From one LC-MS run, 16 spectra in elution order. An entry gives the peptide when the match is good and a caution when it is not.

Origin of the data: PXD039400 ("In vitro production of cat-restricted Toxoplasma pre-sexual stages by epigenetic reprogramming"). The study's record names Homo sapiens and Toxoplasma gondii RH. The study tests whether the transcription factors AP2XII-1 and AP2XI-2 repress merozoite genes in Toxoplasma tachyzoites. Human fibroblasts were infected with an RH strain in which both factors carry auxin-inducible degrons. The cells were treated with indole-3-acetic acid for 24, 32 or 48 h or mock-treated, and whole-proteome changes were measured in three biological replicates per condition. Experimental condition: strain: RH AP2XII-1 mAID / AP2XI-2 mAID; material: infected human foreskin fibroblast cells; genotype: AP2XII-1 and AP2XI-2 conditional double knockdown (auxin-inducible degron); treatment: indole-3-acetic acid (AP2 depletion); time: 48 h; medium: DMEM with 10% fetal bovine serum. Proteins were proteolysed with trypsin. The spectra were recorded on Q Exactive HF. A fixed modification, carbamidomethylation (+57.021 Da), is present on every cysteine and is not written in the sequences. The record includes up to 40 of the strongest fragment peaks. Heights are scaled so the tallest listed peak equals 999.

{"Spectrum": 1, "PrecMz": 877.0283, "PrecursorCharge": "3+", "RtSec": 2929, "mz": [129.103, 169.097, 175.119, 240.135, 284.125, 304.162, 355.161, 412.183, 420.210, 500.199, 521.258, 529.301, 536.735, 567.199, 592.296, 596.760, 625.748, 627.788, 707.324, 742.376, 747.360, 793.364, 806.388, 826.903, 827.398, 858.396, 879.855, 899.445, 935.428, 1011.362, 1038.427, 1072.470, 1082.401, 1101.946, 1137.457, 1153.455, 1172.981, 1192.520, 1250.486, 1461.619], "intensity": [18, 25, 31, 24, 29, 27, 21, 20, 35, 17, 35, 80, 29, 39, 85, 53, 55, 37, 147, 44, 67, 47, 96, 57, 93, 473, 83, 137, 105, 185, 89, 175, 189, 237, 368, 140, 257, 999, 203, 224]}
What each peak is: 420.210 is y4; 521.258 is y5 +T; 592.296 is y6 +A; 707.324 is y7 +D; 806.388 is y8 +V; 935.428 is y9 +E; 1192.520 is y11 +PC; 596.760 is y11 2+; 1461.619 is y14 +GPD; 879.855 is y16 2+ +HC; 1101.946 is y21 2+; 1137.457 is y22 2+ +A; 1172.981 is y23 2+ +A; 284.125 is b3 +DAP; 355.161 is b4 +A; 129.103 is y1-H2O; 169.097 is AP internal; 240.135 is APA internal; 412.183 is PAAGD internal
Assignment: DAPAAGDNSAHCGPDPCEVDATGSEK at M+1
Conf.: probable, 90%

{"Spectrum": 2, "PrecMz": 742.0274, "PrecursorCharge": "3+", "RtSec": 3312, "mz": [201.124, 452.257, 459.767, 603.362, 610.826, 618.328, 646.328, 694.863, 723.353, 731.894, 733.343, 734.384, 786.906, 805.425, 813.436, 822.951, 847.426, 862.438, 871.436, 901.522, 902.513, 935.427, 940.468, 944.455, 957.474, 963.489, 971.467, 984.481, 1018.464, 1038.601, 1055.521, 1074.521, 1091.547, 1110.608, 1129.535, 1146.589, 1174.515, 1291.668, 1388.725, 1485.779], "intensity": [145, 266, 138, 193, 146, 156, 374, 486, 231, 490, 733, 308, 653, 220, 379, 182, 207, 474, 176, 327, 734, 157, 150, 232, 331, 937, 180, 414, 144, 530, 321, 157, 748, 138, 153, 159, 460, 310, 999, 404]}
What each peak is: 603.362 is y5; 805.425 is y7 +SD; 862.438 is y8 +G; 963.489 is y9 +T; 1091.547 is y10 +Q; 1291.668 is y12 +SL; 646.328 is y12 2+; 1388.725 is y13 +P; 694.863 is y13 2+; 1485.779 is y14 +P; 786.906 is y15 2+ +S; 1074.521 is y10-NH3; 734.384 is y14-H2O 2+; 201.124 is a2
Assignment: EVSDGYSPPSLQTGSDATQKR at M+1
Conf.: probable, 90%

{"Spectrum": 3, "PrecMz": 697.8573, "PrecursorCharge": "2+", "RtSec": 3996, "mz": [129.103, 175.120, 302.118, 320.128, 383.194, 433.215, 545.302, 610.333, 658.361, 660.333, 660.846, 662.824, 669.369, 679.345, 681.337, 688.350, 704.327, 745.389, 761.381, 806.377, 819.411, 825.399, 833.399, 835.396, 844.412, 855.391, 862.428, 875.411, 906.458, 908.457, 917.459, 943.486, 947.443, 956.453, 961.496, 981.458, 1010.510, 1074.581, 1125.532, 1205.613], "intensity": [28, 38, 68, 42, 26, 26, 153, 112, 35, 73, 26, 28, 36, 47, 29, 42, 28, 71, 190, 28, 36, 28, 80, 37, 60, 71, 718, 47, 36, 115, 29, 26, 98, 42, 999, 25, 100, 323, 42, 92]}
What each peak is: 175.120 is y1 +R; 545.302 is y5; 660.333 is y6 +D; 761.381 is y7 +T; 862.428 is y8 +T; 961.496 is y9 +V; 1074.581 is y10 +I; 1205.613 is y11 +M; 320.128 is b3 +TSM; 433.215 is b4 +I; 844.412 is y8-H2O; 943.486 is y9-H2O; 302.118 is b3-H2O; 688.350 is parent-H2O 2+
Assignment: TSMIVTTDAVEAR at M+1
Conf.: secure, 99%

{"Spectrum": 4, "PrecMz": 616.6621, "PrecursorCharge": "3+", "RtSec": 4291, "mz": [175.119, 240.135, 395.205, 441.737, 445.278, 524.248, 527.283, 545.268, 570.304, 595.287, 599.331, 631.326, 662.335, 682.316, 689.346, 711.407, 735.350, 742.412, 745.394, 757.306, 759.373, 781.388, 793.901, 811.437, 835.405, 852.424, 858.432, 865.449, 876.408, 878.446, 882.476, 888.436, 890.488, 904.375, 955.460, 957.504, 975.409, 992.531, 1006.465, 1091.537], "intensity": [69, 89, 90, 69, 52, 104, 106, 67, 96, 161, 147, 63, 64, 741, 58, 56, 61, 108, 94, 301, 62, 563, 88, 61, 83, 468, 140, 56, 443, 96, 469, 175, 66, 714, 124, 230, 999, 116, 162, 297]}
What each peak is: 175.119 is y1 +R; 395.205 is y3 +GY; 524.248 is y4 +E; 595.287 is y5 +A; 682.316 is y6 +S; 781.388 is y7 +V; 852.424 is y8 +A; 811.437 is b7; 882.476 is b8 +A; 441.737 is b8 2+; 835.405 is y8-NH3; 865.449 is b8-NH3
Assignment: NQIKPTEAIAVSAEGYR at M+1
Conf.: secure, 99%

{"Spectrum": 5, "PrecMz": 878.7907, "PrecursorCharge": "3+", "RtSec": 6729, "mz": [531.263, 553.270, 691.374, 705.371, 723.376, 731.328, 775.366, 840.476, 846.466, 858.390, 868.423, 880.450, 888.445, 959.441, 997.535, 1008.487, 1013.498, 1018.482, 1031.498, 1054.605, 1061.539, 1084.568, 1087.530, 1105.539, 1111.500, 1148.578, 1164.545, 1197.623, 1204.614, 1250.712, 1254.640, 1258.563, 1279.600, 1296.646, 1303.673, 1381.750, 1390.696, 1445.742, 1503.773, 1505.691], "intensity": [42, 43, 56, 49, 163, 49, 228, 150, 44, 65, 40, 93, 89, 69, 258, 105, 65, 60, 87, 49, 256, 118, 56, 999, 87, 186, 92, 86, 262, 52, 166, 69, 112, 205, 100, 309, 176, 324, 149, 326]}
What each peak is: 705.371 is y6; 1008.487 is y9 +STD; 1105.539 is y10 +P; 553.270 is y10 2+; 1204.614 is y11 +V; 1303.673 is y12 +V; 1390.696 is y13 +S; 1503.773 is y14 +L; 1031.498 is b11; 1087.530 is y10-H2O; 1013.498 is b11-H2O
Assignment: VASGDTVATTQVLSVVPSTDAEKETK at M+1
Conf.: probable, 90%

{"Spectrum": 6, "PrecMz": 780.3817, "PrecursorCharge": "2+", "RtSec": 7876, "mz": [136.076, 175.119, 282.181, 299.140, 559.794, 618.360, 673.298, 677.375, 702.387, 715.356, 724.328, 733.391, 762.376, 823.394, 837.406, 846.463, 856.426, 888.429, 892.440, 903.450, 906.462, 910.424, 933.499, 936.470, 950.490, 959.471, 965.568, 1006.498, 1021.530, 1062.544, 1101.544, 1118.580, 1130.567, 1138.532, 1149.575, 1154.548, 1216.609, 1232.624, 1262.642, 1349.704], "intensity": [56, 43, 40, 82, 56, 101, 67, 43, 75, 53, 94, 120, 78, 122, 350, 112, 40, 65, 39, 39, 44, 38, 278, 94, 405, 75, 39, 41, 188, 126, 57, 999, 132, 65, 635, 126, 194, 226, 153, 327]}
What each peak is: 175.119 is y1 +R; 677.375 is y6; 837.406 is y7 +C; 950.490 is y8 +L; 1021.530 is y9 +A; 1118.580 is y10 +P; 559.794 is y10 2+; 1232.624 is y11 +N; 1101.544 is y10-NH3; 299.140 is a2; 282.181 is PAL internal; 136.076 is imm. Y
Assignment: YYNPALCNAGIFR at M+1
Conf.: secure, 99%

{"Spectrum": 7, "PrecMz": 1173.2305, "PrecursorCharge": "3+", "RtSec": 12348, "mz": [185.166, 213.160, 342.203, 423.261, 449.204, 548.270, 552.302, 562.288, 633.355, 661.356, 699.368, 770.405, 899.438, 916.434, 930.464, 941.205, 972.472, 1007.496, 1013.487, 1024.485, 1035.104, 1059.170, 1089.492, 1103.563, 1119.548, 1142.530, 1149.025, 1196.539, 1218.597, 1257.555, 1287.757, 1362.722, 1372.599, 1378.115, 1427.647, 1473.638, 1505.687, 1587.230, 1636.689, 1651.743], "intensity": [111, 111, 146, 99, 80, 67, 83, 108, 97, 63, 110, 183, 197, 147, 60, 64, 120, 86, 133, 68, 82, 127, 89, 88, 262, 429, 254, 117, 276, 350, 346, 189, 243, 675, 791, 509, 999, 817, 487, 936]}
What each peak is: 423.261 is y3 +YLK; 552.302 is y4 +E; 699.368 is y5 +F; 770.405 is y6 +A; 899.438 is y7 +E; 1013.487 is y8 +N; 1142.530 is y9 +E; 1257.555 is y10 +D; 1372.599 is y11 +D; 1473.638 is y12 +T; 1636.689 is y13 +Y; 1378.115 is y22 2+; 1427.647 is y23 2+ +V; 1505.687 is y25 2+ +GV; 1587.230 is y26 2+ +Y; 1651.743 is y27 2+ +E; 213.160 is b2 +LV; 342.203 is b3 +E; 562.288 is b5 +YG; 661.356 is b6 +V; 185.166 is a2; 633.355 is a6; 449.204 is VEYG internal
Assignment: LVEYGVVSEKDRDQLFYTDDENEAFEYLK at M+3
Conf.: secure, 99%

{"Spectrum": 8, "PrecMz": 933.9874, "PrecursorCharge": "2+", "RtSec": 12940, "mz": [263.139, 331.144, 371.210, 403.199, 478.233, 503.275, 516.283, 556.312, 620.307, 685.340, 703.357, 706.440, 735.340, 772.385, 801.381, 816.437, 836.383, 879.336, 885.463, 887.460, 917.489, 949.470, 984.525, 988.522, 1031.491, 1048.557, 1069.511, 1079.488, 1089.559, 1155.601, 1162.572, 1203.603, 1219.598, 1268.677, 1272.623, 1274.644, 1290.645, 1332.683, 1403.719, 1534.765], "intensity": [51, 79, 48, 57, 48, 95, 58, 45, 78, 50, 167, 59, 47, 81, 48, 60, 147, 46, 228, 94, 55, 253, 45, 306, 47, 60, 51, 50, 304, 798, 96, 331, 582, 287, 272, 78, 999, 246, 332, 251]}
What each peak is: 478.233 is y4; 620.307 is y6 +AA; 735.340 is y7 +D; 836.383 is y8 +T; 949.470 is y9 +L; 1162.572 is y11 +NV; 1219.598 is y12 +G; 1332.683 is y13 +I; 263.139 is b2 +VY; 556.312 is y6-CH4SO; 772.385 is y8-CH4SO; 885.463 is y9-CH4SO; 1155.601 is y12-CH4SO; 1268.677 is y13-CH4SO; 403.199 is b4-H2O; 516.283 is b5-H2O
Assignment: VYASLIGNVLTDAASM[Oxidation]PK at M+1
Conf.: secure, 98%

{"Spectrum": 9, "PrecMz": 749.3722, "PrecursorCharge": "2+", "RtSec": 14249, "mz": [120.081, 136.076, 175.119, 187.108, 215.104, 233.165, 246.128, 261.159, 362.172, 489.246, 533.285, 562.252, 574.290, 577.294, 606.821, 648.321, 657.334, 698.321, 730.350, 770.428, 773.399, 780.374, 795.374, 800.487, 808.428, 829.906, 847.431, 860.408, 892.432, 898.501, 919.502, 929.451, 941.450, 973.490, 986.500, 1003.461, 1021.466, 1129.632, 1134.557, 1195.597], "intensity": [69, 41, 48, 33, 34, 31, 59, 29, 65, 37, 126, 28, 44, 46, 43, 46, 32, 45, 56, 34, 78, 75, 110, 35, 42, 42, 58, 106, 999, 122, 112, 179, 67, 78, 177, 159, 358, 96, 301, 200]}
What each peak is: 175.119 is y1 +R; 533.285 is y4 +TAW; 648.321 is y5 +D; 795.374 is y6 +F; 892.432 is y7 +P; 1021.466 is y8 +E; 1134.557 is y9 +L; 215.104 is b2 +DV; 362.172 is b3 +F; 1003.461 is y8-H2O; 187.108 is a2; 233.165 is FL-CO internal; 261.159 is FL internal; 120.081 is imm. F
Assignment: DVFLEPFDTAWR at M+2
Conf.: secure, 99%

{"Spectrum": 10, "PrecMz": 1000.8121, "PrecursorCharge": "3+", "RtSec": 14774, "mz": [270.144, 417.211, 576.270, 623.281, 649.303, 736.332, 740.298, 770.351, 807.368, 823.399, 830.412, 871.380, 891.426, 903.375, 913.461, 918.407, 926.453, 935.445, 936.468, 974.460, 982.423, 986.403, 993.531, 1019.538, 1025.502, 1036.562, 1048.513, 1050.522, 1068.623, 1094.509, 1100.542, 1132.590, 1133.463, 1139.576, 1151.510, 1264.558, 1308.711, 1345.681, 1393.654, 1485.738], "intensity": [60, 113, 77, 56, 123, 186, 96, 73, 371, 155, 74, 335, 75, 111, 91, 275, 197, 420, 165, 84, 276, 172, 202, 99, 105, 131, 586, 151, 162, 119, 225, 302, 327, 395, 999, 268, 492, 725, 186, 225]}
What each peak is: 649.303 is y6; 736.332 is y7 +S; 807.368 is y8 +A; 1048.513 is y10 +LQ; 1345.681 is y13 +PSL; 740.298 is b6; 903.375 is b7 +Y; 1264.558 is b10 +TFI; 770.351 is b12 2+ +QF; 918.407 is y9-NH3; 986.403 is b8-H2O; 1133.463 is b9-H2O
Assignment: IDEHMNYTFIQFNPSLLQASGADMQK at M+2
Conf.: probable, 85%

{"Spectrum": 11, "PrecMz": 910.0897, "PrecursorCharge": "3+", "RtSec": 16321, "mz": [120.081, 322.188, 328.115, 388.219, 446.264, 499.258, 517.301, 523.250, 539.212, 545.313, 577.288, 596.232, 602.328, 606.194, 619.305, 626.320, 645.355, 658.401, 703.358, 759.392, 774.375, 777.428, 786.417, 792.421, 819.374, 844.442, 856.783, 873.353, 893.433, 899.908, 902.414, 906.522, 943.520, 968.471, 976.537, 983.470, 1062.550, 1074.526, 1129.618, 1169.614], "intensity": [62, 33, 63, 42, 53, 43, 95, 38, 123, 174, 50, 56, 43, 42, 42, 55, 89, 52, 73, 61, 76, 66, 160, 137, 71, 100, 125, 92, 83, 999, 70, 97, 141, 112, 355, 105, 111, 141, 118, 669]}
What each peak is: 545.313 is y5; 658.401 is y6 +L; 943.520 is y9 +GVE; 1169.614 is y11 +PE; 873.353 is b7; 120.081 is imm. F
Assignment: FTM[Oxidation]CLFGPPNDDFPEGVELPMVAK at M+1
Conf.: uncertain, 50%
Alternative assignments: FTM[Oxidation]CLFGPPN[Deamidated]DDFPEGVELPMVAK (outside chance, 5%)

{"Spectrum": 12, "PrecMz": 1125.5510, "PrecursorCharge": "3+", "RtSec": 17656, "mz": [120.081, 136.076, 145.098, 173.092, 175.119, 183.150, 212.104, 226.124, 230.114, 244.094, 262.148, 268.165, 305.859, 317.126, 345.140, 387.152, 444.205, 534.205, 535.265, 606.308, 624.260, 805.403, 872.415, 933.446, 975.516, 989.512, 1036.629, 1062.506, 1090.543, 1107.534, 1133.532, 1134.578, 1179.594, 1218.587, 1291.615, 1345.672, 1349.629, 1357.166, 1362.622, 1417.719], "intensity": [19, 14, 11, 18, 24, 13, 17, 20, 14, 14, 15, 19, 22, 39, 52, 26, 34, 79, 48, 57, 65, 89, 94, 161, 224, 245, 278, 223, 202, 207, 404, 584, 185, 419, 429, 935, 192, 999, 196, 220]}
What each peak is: 175.119 is y1 +R; 262.148 is y2 +S; 975.516 is y8; 1345.672 is y11 +PCL; 1357.166 is y24 2+; 173.092 is b2 +TA; 230.114 is b3 +G; 345.140 is b4 +D; 444.205 is b5 +V; 212.104 is b3-H2O; 145.098 is a2; 244.094 is AGD internal; 268.165 is PGL internal; 387.152 is GDVD internal; 136.076 is imm. Y
Assignment: TAGDVDTPMESPGLALTHYAPCLPCMLIVSR at M+2
Conf.: probable, 90%

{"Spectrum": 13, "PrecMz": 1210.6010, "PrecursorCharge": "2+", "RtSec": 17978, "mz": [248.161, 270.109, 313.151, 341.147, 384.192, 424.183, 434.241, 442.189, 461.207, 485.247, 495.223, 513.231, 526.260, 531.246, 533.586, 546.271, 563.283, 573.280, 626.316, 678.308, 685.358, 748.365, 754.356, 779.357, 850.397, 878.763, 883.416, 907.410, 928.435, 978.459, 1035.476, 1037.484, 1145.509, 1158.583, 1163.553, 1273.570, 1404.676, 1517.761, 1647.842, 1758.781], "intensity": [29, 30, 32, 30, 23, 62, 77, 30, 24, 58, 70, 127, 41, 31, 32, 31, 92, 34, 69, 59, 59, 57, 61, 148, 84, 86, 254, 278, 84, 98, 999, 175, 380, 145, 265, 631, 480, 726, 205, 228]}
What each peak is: 248.161 is y2 +TK; 434.241 is y3 +W; 563.283 is y4 +E; 678.308 is y5 +D; 779.357 is y6 +T; 850.397 is y7 +A; 907.410 is y8 +G; 978.459 is y9 +A; 1035.476 is y10 +G; 1404.676 is y13 +LQQ; 1517.761 is y14 +L; 531.246 is b6; 1273.570 is y12-H2O; 270.109 is b3-H2O; 341.147 is b4-H2O; 442.189 is b5-H2O; 513.231 is b6-H2O; 626.316 is b7-H2O; 883.416 is b9-H2O
Assignment: ESAATALQELLQQGAGATDEWTK at M+2
Conf.: secure, 99%

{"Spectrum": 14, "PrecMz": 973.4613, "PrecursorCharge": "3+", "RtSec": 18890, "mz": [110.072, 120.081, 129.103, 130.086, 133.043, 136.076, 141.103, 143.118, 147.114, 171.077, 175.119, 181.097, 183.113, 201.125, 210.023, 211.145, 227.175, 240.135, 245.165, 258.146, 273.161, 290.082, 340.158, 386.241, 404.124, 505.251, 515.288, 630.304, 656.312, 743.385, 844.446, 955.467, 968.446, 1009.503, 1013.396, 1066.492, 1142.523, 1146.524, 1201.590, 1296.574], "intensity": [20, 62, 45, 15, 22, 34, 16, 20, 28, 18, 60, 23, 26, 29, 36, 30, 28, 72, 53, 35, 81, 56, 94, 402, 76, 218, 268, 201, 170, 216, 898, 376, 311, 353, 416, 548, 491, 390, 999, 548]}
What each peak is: 147.114 is y1 +K; 386.241 is y4 +PAA; 515.288 is y5 +E; 258.146 is y5 2+; 630.304 is y6 +D; 743.385 is y7 +L; 844.446 is y8 +T; 1013.396 is b8; 129.103 is y1-H2O; 130.086 is y1-NH3; 201.125 is y2-NH3; 955.467 is y9-H2O; 656.312 is y12-H2O 2+; 1296.574 is b11-H2O; 240.135 is PAA internal; 290.082 is CE internal; 404.124 is CEN internal; 133.043 is imm. C(cam); 136.076 is imm. Y
Assignment: YPNQYESMISTLCENLETLDEPAAK at M+2
Conf.: uncertain, 50%
Alternative assignments: YPNQYESMISTLCEN[Deamidated]LETLDEPAAK at M+1 (outside chance, 35%)

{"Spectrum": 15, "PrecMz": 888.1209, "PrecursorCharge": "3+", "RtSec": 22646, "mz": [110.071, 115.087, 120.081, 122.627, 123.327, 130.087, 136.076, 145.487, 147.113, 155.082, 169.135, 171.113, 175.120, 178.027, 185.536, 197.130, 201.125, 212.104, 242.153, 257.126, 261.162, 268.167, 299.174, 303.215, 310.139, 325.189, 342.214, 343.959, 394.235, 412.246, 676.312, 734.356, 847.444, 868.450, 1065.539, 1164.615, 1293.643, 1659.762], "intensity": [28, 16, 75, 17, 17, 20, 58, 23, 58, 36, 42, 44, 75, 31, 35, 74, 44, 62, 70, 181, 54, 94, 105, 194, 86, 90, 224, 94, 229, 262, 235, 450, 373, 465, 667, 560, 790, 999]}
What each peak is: 175.120 is y1 +R; 303.215 is y2 +K; 734.356 is y6; 847.444 is y7 +L; 1065.539 is y9 +FA; 1164.615 is y10 +V; 1293.643 is y11 +E; 257.126 is b4; 171.113 is GL internal; 268.167 is GLP internal; 120.081 is imm. F
Assignment: GAAGLPTEQLADLMEVFALCVGDKR at M+1
Conf.: probable, 90%

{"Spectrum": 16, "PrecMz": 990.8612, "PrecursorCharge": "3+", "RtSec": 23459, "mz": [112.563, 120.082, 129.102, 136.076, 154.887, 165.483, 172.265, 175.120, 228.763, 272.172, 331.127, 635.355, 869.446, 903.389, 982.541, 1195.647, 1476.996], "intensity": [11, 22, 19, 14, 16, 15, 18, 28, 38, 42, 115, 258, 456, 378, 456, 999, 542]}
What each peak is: 175.120 is y1 +R; 272.172 is y2 +P; 635.355 is y5 +TVY; 869.446 is y7 +YA; 982.541 is y8 +L; 1195.647 is y10 +NV; 136.076 is imm. Y
Assignment: DTQGEELLSTLTAITSLNVLYATVYPR at M+2
Conf.: uncertain, 60%